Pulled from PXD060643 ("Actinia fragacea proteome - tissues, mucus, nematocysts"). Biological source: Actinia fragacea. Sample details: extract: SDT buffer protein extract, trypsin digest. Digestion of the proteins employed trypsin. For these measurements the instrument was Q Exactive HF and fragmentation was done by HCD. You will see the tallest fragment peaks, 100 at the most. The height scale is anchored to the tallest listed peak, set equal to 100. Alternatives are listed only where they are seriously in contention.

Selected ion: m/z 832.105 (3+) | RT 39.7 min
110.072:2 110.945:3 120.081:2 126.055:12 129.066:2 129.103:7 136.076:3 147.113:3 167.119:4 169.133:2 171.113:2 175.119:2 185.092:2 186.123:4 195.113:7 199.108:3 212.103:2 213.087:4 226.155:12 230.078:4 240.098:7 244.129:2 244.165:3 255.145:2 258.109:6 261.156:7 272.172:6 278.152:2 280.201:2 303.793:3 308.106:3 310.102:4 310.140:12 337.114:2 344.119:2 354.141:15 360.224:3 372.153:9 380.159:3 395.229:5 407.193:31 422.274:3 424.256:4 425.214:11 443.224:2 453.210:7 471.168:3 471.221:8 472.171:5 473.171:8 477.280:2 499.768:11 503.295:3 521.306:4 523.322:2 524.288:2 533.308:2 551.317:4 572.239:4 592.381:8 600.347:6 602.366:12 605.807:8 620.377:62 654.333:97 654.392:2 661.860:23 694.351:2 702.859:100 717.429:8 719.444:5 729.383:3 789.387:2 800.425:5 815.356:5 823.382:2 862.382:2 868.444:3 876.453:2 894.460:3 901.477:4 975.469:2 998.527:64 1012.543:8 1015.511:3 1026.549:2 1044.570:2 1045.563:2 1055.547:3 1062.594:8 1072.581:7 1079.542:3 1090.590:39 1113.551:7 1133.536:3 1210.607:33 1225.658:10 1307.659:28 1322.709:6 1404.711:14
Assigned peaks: y13++ 702.86 | y12++ 654.33 | y9 998.53 | PKPTPV internal 620.38 | b10 1090.59 | y11 1210.61 | PPPD internal 407.19 | y12 1307.66 | b3-H2O 354.14 | y13 1404.71 | PK internal 226.16 | PPD internal 310.14 | y9++ 499.77 | b3 372.15 | a10 1062.59 | y11++ 605.81 | b4 471.22 | y19++ 1012.54 | b2-H2O 240.10 | b4-H2O 453.21 | y10 1113.55 | PP internal 195.11 | b10-H2O 1072.58 | b2 258.11 | y2 272.17 | y5 600.35 | y7 800.43 | PTPV internal 395.23 | PKPT internal 424.26 | y8 901.48 | PP-CO internal 167.12 | PD internal 213.09 | y3++ 186.12 | PKPTP internal 521.31 | y6 729.38 | PT internal 199.11 | VPKP internal 422.27 | b8 894.46 | y1 175.12 | a4 443.22 | y2-NH3 255.15 | PD-CO internal 185.09 | PT-CO internal 171.11 | b8-H2O 876.45 | y13-NH3++ 694.35
Suggested sequence: EQNVPKPTPVPPPDPTAETQVPR
P(correct): 0.99
Competing matches: none
Monoisotopic mass: 2493.2864 Da
Matched intensity: 74%
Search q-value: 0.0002
Protein: PDZ domain-containing protein GIPC1-like (LOC116293059, A0A6P8HKH9)
Residues: 87-109
Precursor neutral mass: 2493.293 Da